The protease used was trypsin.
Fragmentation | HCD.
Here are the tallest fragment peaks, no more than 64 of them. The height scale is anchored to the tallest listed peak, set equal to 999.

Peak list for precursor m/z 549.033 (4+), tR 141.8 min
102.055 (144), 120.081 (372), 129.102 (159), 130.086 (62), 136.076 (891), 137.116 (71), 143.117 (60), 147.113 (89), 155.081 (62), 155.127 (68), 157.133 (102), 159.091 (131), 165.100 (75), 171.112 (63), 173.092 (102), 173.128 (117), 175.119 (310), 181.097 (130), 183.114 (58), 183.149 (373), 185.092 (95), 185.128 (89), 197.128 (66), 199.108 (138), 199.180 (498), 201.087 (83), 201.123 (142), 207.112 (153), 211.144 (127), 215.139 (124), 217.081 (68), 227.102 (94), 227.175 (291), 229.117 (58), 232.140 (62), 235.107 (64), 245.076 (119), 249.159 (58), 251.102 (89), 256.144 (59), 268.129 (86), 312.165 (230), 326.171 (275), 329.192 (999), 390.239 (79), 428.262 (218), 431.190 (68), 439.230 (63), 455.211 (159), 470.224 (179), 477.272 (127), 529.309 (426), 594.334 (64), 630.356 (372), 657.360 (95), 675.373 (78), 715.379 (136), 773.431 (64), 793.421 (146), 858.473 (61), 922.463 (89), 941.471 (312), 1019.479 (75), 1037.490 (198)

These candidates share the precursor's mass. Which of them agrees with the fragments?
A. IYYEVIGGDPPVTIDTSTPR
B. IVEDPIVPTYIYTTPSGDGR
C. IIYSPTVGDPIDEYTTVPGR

Candidate C, IIYSPTVGDPIDEYTTVPGR. Matched b and y ions stand at 1 for A, 2 for B and 14 for C.

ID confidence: 99%
Ions assigned:
ion	m/z
immonium E	102.055
immonium Y	136.076
int. PG	155.081
y3^2	165.100
int. PT-CO	171.112
int. TV-CO	173.128
y1	175.119
int. PT-H2O	181.097
int. TV-H2O	183.114
int. PI-CO	183.149
int. SP	185.092
int. VP	197.128
int. PT	199.108
a2	199.180
int. TV	201.123
int. PI	211.144
int. DE-CO	217.081
b2	227.175
int. ID	229.117
y2	232.140
int. DE	245.076
int. YS	251.102
y3-NH3	312.165
int. DPI	326.171
y3	329.192
b3	390.239
y4	428.262
int. PIDE	455.211
int. PTVGD	470.224
b4	477.272
y5	529.309
y6	630.356
b6-H2O	657.360
b6	675.373
y7	793.421
y8	922.463
y9-H2O	1019.479
y9	1037.490